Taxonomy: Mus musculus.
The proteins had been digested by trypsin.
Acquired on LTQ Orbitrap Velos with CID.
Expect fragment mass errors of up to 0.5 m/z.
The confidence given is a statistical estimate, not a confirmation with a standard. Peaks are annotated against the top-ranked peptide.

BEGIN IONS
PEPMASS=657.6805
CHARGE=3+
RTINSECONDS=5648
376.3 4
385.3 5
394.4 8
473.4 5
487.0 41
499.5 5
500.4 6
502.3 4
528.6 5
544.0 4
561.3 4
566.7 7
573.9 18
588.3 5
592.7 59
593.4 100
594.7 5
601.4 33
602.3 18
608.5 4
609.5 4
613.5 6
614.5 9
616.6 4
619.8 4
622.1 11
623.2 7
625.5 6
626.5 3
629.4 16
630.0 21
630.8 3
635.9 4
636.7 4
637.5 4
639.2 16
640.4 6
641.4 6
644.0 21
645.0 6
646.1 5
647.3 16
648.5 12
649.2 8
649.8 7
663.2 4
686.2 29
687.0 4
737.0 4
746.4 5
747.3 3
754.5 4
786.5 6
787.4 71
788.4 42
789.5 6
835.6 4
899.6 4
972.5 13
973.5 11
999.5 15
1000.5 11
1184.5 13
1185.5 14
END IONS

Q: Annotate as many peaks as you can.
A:
| m/z | ion |
|---|---|
| 385.3 | y3 +PLR |
| 647.3 | y5 +FD |
| 746.4 | y6 +V |
| 972.5 | y8 +PE |
| 487.0 | y8^2+ |
| 1184.5 | y10 +PD |
| 592.7 | y10^2+ |
| 686.2 | y11^2+ +W |
| 502.3 | b3 +(tmt)-NSA |
| 601.4 | b4 +V |
| 787.4 | b5 +W |
| 999.5 | b7 +PD |
| 629.4 | y5-18 |
| 788.4 | b5 M+1 |
| 973.5 | y8 M+1 |
| 1000.5 | b7 M+1 |

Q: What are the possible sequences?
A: (tmt)-NSAVWPDPEVFDPLR (prob. 0.99)

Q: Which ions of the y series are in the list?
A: y3, y5, y6, y8, y10 and y11.

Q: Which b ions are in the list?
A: b3, b4, b5 and b7.